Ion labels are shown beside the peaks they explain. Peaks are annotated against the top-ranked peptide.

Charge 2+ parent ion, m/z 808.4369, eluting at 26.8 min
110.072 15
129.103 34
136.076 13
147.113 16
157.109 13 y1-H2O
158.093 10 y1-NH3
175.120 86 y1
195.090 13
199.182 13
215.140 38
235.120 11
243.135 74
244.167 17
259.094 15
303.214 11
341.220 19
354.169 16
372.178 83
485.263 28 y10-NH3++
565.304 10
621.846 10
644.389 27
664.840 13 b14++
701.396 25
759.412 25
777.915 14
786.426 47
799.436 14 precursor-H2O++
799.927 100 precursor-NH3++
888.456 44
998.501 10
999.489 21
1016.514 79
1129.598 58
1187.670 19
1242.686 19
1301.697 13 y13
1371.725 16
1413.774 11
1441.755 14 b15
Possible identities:
1) RGTPFAAQTAAANAIR (tentative, 60%)
2) something unlisted (tentative, 40%)
Another precursor seems to contribute: IEELLQEDQNVKR, 2+, precursor 807.43. Ions: b2 243.135, y2 303.214, b3 372.178, y5 644.389, y6 759.412, y7 888.456, y8 1016.514, y9 1129.598, y10 1242.686, y11 1371.725

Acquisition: Peptides were produced with trypsin as the protease. Fragmentation = HCD.